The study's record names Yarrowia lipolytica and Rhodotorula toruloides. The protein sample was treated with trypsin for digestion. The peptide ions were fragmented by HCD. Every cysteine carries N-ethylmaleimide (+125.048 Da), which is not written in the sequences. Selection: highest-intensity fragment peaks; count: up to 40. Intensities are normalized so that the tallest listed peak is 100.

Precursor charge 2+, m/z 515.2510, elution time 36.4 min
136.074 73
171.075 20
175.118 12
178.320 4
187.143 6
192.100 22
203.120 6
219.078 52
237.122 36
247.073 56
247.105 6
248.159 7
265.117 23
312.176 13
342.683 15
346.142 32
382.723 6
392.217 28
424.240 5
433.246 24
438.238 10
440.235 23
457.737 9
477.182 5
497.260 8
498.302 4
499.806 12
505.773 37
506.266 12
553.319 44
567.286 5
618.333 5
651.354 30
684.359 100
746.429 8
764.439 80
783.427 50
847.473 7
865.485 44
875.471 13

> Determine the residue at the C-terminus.
Residue: arginine (R).

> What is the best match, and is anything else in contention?
#1 DMVMLQHR 99%

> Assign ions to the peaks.
175.12 y1, 312.18 y2, 440.24 y3, 553.32 y4, 684.36 y5, 342.68 y5++, 783.43 y6, 392.22 y6++, 457.74 y7++, 247.07 b2, 346.14 b3, 477.18 b4, 219.08 a2

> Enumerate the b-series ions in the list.
b2, b3 and b4.

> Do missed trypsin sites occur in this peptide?
Missed cleavages: none.

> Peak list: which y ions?
y1, y2, y3, y4, y5, y6 and y7.